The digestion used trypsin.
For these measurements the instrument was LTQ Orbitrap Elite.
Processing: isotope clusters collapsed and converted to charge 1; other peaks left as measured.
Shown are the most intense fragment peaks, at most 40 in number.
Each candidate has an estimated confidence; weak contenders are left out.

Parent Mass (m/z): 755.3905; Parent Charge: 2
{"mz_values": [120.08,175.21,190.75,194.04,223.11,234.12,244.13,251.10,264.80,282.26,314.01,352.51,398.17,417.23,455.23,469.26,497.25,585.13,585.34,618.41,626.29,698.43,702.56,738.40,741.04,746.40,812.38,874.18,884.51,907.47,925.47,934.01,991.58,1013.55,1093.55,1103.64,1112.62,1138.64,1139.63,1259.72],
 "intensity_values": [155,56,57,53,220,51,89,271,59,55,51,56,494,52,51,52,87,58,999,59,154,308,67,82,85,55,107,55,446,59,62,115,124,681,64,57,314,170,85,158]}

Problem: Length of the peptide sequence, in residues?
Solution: Peptide length = 12 residues.

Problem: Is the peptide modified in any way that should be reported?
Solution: No, nothing to report.

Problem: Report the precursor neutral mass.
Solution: 1508.766 Da, where the mass equals 2 times (m/z − 1.00728).

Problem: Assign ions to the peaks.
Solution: F immonium 120.08 | a2 223.11 | b2 251.10 | b3 398.17 | a4 469.26 | b4 497.25 | y5 585.34 | b5 626.29 | y6 698.43 | prec-H2O++ 746.40 | b6 812.38 | y7 884.51 | b7-H2O 907.47 | b7 925.47 | y8 1013.55 | y9 1112.62 | y10 1259.72

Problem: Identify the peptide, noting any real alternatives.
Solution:
  SYFVEWIPNNIK - 99%

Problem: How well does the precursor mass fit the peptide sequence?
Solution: Error in ppm: +0.1 (calculated m/z 755.3905).

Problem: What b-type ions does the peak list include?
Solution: b2, b3, b4, b5, b6 and b7.

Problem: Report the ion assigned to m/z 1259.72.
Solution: For m/z 1259.72, the assignment is y10: the last 10 residues (FVEWIPNNIK), charge 1+.